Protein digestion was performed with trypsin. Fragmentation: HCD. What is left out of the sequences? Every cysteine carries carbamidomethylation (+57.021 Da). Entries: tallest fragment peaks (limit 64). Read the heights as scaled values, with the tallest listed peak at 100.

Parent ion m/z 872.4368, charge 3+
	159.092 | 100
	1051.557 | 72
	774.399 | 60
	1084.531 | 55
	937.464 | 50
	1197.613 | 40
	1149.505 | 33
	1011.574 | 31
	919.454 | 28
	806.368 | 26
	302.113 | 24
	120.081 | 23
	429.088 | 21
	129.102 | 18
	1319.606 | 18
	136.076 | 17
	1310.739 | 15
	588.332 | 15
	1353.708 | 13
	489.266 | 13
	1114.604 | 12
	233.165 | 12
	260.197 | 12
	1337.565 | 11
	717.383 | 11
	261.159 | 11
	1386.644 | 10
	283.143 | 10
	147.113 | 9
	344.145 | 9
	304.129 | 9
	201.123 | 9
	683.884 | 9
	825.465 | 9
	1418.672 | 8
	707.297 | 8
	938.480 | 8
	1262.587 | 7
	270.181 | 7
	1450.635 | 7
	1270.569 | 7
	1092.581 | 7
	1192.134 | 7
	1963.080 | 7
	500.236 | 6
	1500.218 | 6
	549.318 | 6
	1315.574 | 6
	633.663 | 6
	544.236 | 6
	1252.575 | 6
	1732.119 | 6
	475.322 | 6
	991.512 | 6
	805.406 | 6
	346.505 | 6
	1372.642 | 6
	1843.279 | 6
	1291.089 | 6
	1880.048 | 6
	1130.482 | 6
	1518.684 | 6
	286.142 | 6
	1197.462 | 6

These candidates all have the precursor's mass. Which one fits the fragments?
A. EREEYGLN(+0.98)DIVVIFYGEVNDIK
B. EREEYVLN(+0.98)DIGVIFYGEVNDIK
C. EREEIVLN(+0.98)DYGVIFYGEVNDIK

B, sequence EREEYVLN(+0.98)DIGVIFYGEVNDIK. Count the b and y ions that match: 13 for A, 18 for B and 14 for C.

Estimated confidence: very strong
What each peak is: 147.113 y1, 260.197 y2, 489.266 y4, 588.332 y5, 717.383 y6, 774.399 y7, 937.464 y8, 1084.531 y9, 1197.613 y10, 1353.708 y12, 544.236 b4, 707.297 b5, 806.368 b6, 919.454 b7, 1149.505 b9, 1262.587 b10, 1319.606 b11, 1418.672 b12, 129.102 y1-H2O, 233.165 IF-CO internal, 261.159 IF internal, 270.181 IGV internal, 286.142 DIG internal, 344.145 LN(+0.98)D internal, 120.081 F immonium, 136.076 Y immonium